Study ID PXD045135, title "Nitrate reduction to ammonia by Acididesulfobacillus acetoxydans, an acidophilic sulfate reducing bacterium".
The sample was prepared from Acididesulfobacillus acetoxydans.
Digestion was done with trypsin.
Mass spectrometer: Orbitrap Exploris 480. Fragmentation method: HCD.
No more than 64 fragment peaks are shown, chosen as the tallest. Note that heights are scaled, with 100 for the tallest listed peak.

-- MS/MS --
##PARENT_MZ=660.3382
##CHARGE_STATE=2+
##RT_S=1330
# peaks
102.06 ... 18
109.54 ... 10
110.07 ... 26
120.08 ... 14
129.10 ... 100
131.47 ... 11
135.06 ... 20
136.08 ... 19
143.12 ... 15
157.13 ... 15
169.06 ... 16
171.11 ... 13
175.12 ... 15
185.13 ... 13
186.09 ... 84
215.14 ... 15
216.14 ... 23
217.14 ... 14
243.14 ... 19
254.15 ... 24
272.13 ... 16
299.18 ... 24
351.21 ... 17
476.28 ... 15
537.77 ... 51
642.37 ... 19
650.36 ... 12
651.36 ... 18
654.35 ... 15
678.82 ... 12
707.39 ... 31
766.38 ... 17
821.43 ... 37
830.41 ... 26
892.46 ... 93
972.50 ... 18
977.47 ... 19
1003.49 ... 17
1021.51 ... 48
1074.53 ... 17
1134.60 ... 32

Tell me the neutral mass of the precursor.
Computed: 1318.662 Da. Method: (m/z − 1.00728) × 2.

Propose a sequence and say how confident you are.
ANLEANGGLEGFK (confidence 99%)

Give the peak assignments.
102.06 imm E, 120.08 imm F, 129.10 y1-H2O, 169.06 b2-NH3, 186.09 b2, 299.18 b3, 351.21 y3, 650.36 y6, 707.39 y7, 821.43 y8, 892.46 y9, 1003.49 y10-H2O, 1021.51 y10, 1134.60 y11

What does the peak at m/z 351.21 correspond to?
mz=351.21; ion=y3; description=the last 3 residues (GFK), charge 1+

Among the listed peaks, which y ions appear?
y3, y6, y7, y8, y9, y10 and y11.

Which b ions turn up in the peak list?
b2 and b3.